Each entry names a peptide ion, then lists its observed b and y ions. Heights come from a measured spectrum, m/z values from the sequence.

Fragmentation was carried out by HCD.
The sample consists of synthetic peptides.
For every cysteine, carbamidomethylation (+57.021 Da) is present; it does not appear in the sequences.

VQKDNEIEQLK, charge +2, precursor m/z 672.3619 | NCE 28
m/z=147.113 h=25 ion=y1
m/z=228.134 h=48 ion=b2
m/z=260.197 h=13 ion=y2
m/z=388.255 h=9 ion=y3
m/z=471.256 h=10 ion=b4
m/z=517.298 h=16 ion=y4
m/z=542.767 h=3 ion=b9^2
m/z=558.798 h=92 ion=y9^2
m/z=585.299 h=4 ion=b5
m/z=622.828 h=27 ion=y10^2
m/z=630.382 h=16 ion=y5
m/z=714.342 h=5 ion=b6
m/z=759.425 h=8 ion=y6
m/z=827.426 h=5 ion=b7
m/z=873.468 h=26 ion=y7
m/z=988.495 h=64 ion=y8
m/z=1084.527 h=6 ion=b9
m/z=1116.589 h=100 ion=y9

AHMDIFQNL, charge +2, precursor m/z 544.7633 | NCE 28
m/z=132.102 h=39 ion=y1
m/z=209.103 h=13 ion=b2
m/z=246.145 h=33 ion=y2
m/z=340.144 h=13 ion=b3
m/z=358.165 h=10 ion=b6^2
m/z=422.195 h=9 ion=b7^2
m/z=455.171 h=23 ion=b4
m/z=568.255 h=100 ion=b5
m/z=715.323 h=77 ion=b6
m/z=843.382 h=45 ion=b7
m/z=957.425 h=11 ion=b8

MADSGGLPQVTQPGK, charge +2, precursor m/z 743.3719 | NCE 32
m/z=147.113 h=5 ion=y1
m/z=203.085 h=15 ion=b2
m/z=204.134 h=8 ion=y2
m/z=301.187 h=65 ion=y3
m/z=318.112 h=16 ion=b3
m/z=405.144 h=4 ion=b4
m/z=427.740 h=11 ion=y8^2
m/z=429.246 h=6 ion=y4
m/z=462.165 h=2 ion=b5
m/z=519.187 h=8 ion=b6
m/z=530.293 h=17 ion=y5
m/z=629.362 h=9 ion=y6
m/z=632.271 h=9 ion=b7
m/z=729.324 h=1 ion=b8
m/z=757.420 h=3 ion=y7
m/z=854.473 h=100 ion=y8
m/z=857.382 h=1 ion=b9
m/z=956.451 h=2 ion=b10
m/z=967.557 h=4 ion=y9
m/z=1024.579 h=8 ion=y10
m/z=1081.600 h=12 ion=y11
m/z=1168.632 h=7 ion=y12
m/z=1185.557 h=1 ion=b12
m/z=1283.659 h=8 ion=y13
m/z=1354.696 h=2 ion=y14

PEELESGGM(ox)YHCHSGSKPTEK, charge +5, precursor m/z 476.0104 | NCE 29
m/z=147.113 h=10 ion=y1
m/z=227.103 h=30 ion=b2
m/z=237.632 h=6 ion=y4^2
m/z=276.155 h=2 ion=y2
m/z=356.145 h=84 ion=b3
m/z=373.706 h=2 ion=y7^2
m/z=377.203 h=2 ion=y3
m/z=417.222 h=9 ion=y8^2
m/z=423.200 h=4 ion=y11^3
m/z=469.229 h=87 ion=b4
m/z=474.256 h=15 ion=y4
m/z=477.554 h=8 ion=y12^3
m/z=485.751 h=4 ion=y9^2
m/z=526.566 h=7 ion=y13^3
m/z=545.573 h=28 ion=y14^3
m/z=564.580 h=77 ion=y15^3
m/z=565.767 h=11 ion=y10^2
m/z=593.591 h=100 ion=y16^3
m/z=598.272 h=19 ion=b5
m/z=634.296 h=14 ion=y11^2
m/z=689.383 h=1 ion=y6
m/z=715.828 h=12 ion=y12^2
m/z=746.404 h=6 ion=y7
m/z=789.345 h=2 ion=y13^2
m/z=817.856 h=4 ion=y14^2
m/z=833.436 h=7 ion=y8
m/z=846.367 h=4 ion=y15^2

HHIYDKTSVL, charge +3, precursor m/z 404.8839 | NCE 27
m/z=132.102 h=94 ion=y1
m/z=138.066 h=4 ion=b2^2
m/z=194.608 h=1 ion=b3^2
m/z=231.170 h=5 ion=y2
m/z=275.125 h=100 ion=b2
m/z=388.209 h=49 ion=b3
m/z=397.701 h=5 ion=b6^2
m/z=448.225 h=12 ion=b7^2
m/z=491.741 h=27 ion=b8^2
m/z=541.275 h=11 ion=b9^2
m/z=547.345 h=5 ion=y5
m/z=551.273 h=11 ion=b4
m/z=662.372 h=14 ion=y6
m/z=666.299 h=28 ion=b5
m/z=794.394 h=11 ion=b6
m/z=825.435 h=4 ion=y7
m/z=895.442 h=2 ion=b7
m/z=982.474 h=1 ion=b8

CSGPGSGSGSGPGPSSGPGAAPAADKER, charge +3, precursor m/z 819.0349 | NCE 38
m/z=175.119 h=20 ion=y1
m/z=248.070 h=12 ion=b2
m/z=304.162 h=5 ion=y2
m/z=305.091 h=12 ion=b3
m/z=345.182 h=1 ion=y6^2
m/z=393.709 h=21 ion=y7^2
m/z=402.144 h=1 ion=b4
m/z=429.227 h=3 ion=y8^2
m/z=432.257 h=49 ion=y3
m/z=459.166 h=3 ion=b5
m/z=493.257 h=1 ion=y10^2
m/z=541.783 h=9 ion=y11^2
m/z=546.198 h=2 ion=b6
m/z=547.283 h=8 ion=y4
m/z=570.294 h=1 ion=y12^2
m/z=613.810 h=2 ion=y13^2
m/z=618.321 h=13 ion=y5
m/z=689.358 h=15 ion=y6
m/z=705.852 h=5 ion=y15^2
m/z=734.363 h=1 ion=y16^2
m/z=747.273 h=1 ion=b9
m/z=782.889 h=10 ion=y17^2
m/z=786.410 h=100 ion=y7
m/z=811.400 h=4 ion=y18^2
m/z=834.305 h=1 ion=b10
m/z=857.448 h=32 ion=y8
m/z=891.326 h=3 ion=b11
m/z=928.485 h=10 ion=y9
m/z=955.454 h=2 ion=y22^2
m/z=985.506 h=14 ion=y10
m/z=1045.400 h=2 ion=b13
m/z=1076.007 h=1 ion=y25^2
m/z=1082.559 h=30 ion=y11
m/z=1104.517 h=1 ion=y26^2
m/z=1139.580 h=19 ion=y12
m/z=1226.612 h=10 ion=y13
m/z=1229.485 h=1 ion=b15
m/z=1313.644 h=5 ion=y14
m/z=1410.697 h=5 ion=y15
m/z=1467.719 h=3 ion=y16
m/z=1564.771 h=3 ion=y17
m/z=1621.793 h=2 ion=y18

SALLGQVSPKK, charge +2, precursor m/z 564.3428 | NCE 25
m/z=147.113 h=9 ion=y1
m/z=159.076 h=19 ion=b2
m/z=272.160 h=89 ion=b3
m/z=275.208 h=2 ion=y2
m/z=343.713 h=1 ion=y6^2
m/z=372.224 h=1 ion=y7^2
m/z=372.261 h=21 ion=y3
m/z=385.245 h=21 ion=b4
m/z=428.766 h=16 ion=y8^2
m/z=442.266 h=4 ion=b5
m/z=459.293 h=25 ion=y4
m/z=485.308 h=68 ion=y9^2
m/z=520.827 h=8 ion=y10^2
m/z=558.361 h=14 ion=y5
m/z=570.325 h=5 ion=b6
m/z=669.393 h=9 ion=b7
m/z=686.420 h=10 ion=y6
m/z=743.441 h=100 ion=y7
m/z=756.425 h=6 ion=b8
m/z=853.478 h=1 ion=b9
m/z=856.525 h=46 ion=y8
m/z=969.609 h=12 ion=y9
m/z=981.573 h=2 ion=b10
m/z=1040.646 h=1 ion=y10

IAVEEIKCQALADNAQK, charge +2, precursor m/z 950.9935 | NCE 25
m/z=275.171 h=8 ion=y2
m/z=346.208 h=10 ion=y3
m/z=413.239 h=10 ion=b4
m/z=460.251 h=79 ion=y4
m/z=542.282 h=55 ion=b5
m/z=575.278 h=52 ion=y5
m/z=646.315 h=71 ion=y6
m/z=655.366 h=57 ion=b6
m/z=680.356 h=9 ion=y12^2
m/z=744.877 h=22 ion=y13^2
m/z=759.400 h=37 ion=y7
m/z=783.461 h=14 ion=b7
m/z=809.399 h=38 ion=y14^2
m/z=830.437 h=29 ion=y8
m/z=858.933 h=45 ion=y15^2
m/z=877.941 h=14 ion=b16^2
m/z=894.451 h=9 ion=y16^2
m/z=943.492 h=38 ion=b8
m/z=958.495 h=31 ion=y9
m/z=1071.550 h=12 ion=b9
m/z=1118.526 h=100 ion=y10
m/z=1142.587 h=26 ion=b10
m/z=1246.621 h=59 ion=y11
m/z=1255.672 h=42 ion=b11
m/z=1326.709 h=13 ion=b12
m/z=1359.705 h=27 ion=y12
m/z=1441.736 h=36 ion=b13
m/z=1488.748 h=8 ion=y13

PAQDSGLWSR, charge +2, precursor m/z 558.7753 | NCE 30
m/z=169.097 h=100 ion=b2
m/z=175.119 h=27 ion=y1
m/z=262.151 h=21 ion=y2
m/z=297.156 h=46 ion=b3
m/z=412.183 h=33 ion=b4
m/z=448.230 h=35 ion=y3
m/z=474.730 h=17 ion=y8^2
m/z=499.215 h=8 ion=b5
m/z=510.249 h=9 ion=y9^2
m/z=561.314 h=12 ion=y4
m/z=618.336 h=31 ion=y5
m/z=669.320 h=9 ion=b7
m/z=705.368 h=64 ion=y6
m/z=820.395 h=75 ion=y7
m/z=948.453 h=93 ion=y8
m/z=1019.490 h=73 ion=y9